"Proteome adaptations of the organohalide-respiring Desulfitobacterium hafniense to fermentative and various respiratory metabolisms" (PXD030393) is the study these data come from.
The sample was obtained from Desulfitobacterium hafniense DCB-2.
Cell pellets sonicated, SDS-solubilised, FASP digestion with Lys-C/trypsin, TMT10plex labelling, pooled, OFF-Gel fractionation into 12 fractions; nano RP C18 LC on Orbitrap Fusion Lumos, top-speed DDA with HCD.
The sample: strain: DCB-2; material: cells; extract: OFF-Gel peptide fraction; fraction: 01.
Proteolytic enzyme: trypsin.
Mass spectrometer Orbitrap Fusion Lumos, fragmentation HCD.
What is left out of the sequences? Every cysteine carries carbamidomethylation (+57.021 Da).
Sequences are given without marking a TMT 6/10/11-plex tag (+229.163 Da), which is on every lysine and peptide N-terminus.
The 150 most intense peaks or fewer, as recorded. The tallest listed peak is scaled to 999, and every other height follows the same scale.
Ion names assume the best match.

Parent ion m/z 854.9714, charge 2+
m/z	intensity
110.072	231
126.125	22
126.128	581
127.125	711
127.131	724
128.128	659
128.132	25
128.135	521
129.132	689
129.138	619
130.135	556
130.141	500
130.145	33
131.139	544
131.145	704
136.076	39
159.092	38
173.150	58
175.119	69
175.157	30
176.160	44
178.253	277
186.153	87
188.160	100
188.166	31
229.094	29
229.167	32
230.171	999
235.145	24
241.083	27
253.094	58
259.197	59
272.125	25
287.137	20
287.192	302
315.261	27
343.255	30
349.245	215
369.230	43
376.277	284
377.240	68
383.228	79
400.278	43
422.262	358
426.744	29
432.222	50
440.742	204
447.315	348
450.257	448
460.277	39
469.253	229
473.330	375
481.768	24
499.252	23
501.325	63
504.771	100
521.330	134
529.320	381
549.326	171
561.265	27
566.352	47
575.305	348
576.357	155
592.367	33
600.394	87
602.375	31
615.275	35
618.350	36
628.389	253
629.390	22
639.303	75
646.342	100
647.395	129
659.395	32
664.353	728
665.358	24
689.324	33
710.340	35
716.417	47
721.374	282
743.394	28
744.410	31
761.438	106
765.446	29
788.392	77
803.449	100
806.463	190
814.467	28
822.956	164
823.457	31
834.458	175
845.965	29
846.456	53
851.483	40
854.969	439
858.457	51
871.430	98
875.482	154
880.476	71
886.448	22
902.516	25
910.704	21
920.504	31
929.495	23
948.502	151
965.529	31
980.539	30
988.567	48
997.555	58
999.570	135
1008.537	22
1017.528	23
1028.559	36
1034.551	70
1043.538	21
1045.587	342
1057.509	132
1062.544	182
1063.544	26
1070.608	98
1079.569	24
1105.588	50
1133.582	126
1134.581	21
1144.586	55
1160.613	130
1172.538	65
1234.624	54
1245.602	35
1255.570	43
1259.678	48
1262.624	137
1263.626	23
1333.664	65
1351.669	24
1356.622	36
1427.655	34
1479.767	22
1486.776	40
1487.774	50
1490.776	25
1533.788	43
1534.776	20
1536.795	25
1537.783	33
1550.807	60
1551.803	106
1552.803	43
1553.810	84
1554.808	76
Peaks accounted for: y1 +K 376.28; y2 +A 447.32; y3 +E 576.36; y4 +A 647.40; y5 +N 761.44; y6 +N 875.48; y7 +L 988.57; y8 +G 1045.59; y9 +D 1160.61; y10 +V 1259.68; b1 +G 287.19; b2 +Y 450.26; b3 +V 549.33; b4 +D 664.35; b5 +G 721.37; b6 +L 834.46; b7 +N 948.50; b8 +N 1062.54; b9 +A 1133.58; b10 +E 1262.62; b11 +A 1333.66; y5-NH3 744.41; y6-NH3 858.46; y8-NH3 1028.56; b4-H2O 646.34; b10-NH3 1245.60; a1 259.20; a2 422.26; a3 521.33; a6 806.46; a7 920.50; a8 1034.55; a9 1105.59; a10 1234.62; precursor-H2O^2 845.97; precursor-NH3^2 846.46; precursor^2 854.97; internal NN 229.09; internal VDG 272.13; imm. Y 136.08; whole tag 230.17; reporter ion 126.13; reporter ion 126.13; reporter ion 127.13; reporter ion 127.13; reporter ion 128.13; reporter ion 128.13; reporter ion 128.14; reporter ion 129.13; reporter ion 129.14; reporter ion 130.14; reporter ion 130.14; reporter ion 130.15; reporter ion 131.14; reporter ion 131.15; b4 isotope 665.36; b8 isotope 1063.54; b9 isotope 1134.58; b10 isotope 1263.63
Match: GYVDGLNNAEAK - high, 99%
Modifications: only the fixed ones
Calculated monoisotopic mass: 1707.9197 Da
Bond coverage: 11 of 11
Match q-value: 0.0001
Protein's organism: Desulfitobacterium hafniense
Order not fixed by the main ion series: none
Another precursor seems to contribute: IGEVHDGAATM[Oxidation]DWM[Oxidation]VQEQER, 3+, precursor 855.07. Ions: y1 175.12; b2 400.28; y3 432.22; b3 529.32; y4 561.27; b4 628.39; y5 689.32; b5 765.45; y6 788.39; b6 880.48; b8 1008.54; b9 1079.57